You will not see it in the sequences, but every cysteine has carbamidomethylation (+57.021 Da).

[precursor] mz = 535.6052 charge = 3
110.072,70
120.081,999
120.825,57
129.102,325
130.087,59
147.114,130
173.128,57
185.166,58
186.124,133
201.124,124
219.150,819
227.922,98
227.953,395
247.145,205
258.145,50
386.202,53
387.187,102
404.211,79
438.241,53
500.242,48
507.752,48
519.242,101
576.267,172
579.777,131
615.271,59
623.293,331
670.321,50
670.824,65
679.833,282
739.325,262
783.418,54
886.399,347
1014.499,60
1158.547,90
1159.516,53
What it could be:
- FVLSSGKFYGDQEK - confident
Molecular formula: C74H109N17O23
Theoretical neutral mass: 1603.7882 Da
Intensity explained: 83%
Observed mass: 1603.794 Da
Order taken from the database: F1-V2, S5-G6, Q12-E13
Peaks accounted for:
y1 147.114
y3 404.211
y4 519.242
y5 576.267
y6 739.325
y7 886.399
y8 1014.499
y8++ 507.752
y10 1158.547
y10++ 579.777
y11++ 623.293
y12++ 679.833
b2 247.145
y1-H2O 129.102
y1-NH3 130.087
y2-H2O 258.145
y3-H2O 386.202
y3-NH3 387.187
y12-H2O++ 670.824
a2 219.150
internal-LS-CO 173.128
internal-GK 186.124
internal-LS 201.124
Imm-F 120.081

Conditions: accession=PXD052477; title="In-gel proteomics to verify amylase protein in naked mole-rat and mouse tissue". Species in the dataset: Mus musculus and Heterocephalus glaber. Recorded for this sample: extract: in-gel tryptic digest. Protease for the digest: trypsin. Tandem mass spectra were obtained on Orbitrap Exploris 480 by means of HCD fragmentation.